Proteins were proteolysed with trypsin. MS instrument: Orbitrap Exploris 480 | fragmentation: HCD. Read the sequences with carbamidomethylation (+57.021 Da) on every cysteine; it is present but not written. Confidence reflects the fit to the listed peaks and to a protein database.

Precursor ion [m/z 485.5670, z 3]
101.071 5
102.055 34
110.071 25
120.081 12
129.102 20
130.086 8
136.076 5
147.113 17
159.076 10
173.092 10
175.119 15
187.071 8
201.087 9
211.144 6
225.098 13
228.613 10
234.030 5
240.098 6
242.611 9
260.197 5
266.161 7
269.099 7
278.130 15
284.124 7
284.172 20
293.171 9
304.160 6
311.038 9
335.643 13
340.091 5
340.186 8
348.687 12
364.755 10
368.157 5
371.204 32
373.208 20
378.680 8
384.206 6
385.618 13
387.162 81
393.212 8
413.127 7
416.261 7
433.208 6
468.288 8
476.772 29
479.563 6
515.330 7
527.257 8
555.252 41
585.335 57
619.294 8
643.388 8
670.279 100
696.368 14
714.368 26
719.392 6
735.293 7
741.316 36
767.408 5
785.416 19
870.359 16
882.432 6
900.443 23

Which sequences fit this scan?
RDDPADAETISHK
Match probability: 99%

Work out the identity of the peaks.
y1+ (147.11), y2+ (284.17), y3+ (371.20), y5+ (585.34), y5++ (293.17), y7+ (785.42), y7++ (393.21), y8+ (900.44), b3+ (387.16), b4++ (242.61), b5+ (555.25), b5++ (278.13), b6+ (670.28), b6++ (335.64), b7+ (741.32), b8+ (870.36), y1-H2O+ (129.10), y1-NH3+ (130.09), y2-H2O+ (266.16), y6-H2O+ (696.37), y6-H2O++ (348.69), y7-H2O+ (767.41), y7-H2O++ (384.21), y8-H2O+ (882.43), a5+ (527.26), prec-H2O+++ (479.56), int. AD-CO (159.08), int. AE-CO (173.09), int. AD (187.07), int. AE (201.09), int. SH (225.10), int. DPA (284.12), immonium E (102.06), immonium H (110.07)

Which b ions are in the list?
b3, b4, b5, b6, b7 and b8.

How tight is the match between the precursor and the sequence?
Error in ppm: -0.4 (calculated m/z 485.5672).